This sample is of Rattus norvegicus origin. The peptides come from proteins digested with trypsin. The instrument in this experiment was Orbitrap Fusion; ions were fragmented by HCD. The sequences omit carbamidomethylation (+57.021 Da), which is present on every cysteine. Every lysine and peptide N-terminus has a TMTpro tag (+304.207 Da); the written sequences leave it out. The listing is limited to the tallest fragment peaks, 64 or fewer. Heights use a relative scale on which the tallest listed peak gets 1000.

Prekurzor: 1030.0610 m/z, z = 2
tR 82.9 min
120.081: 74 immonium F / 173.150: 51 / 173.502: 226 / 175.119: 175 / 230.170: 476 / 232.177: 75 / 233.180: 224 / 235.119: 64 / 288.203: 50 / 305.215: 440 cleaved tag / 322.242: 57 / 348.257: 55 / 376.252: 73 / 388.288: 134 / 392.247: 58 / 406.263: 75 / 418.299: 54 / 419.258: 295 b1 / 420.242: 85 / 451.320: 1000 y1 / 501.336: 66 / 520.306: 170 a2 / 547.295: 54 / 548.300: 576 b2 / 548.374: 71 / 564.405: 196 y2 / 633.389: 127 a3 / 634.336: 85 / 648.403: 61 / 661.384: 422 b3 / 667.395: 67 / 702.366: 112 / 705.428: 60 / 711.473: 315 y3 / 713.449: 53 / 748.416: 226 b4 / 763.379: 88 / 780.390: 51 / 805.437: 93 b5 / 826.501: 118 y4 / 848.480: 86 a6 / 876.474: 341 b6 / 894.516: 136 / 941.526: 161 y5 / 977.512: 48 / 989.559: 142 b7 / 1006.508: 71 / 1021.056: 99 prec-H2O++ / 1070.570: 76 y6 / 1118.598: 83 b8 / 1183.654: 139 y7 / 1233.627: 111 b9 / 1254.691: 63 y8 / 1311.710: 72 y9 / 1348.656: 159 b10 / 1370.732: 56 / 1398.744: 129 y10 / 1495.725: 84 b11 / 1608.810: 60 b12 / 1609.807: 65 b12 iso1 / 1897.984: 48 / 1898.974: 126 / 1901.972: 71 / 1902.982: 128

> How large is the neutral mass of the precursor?
Taking the proton mass 1.00728 off the m/z and then multiplying by 2 gives 2058.107 Da.

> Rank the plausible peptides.
1. NEISGALEDDFLK (99%)

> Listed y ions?
y1, y2, y3, y4, y5, y6, y7, y8, y9 and y10.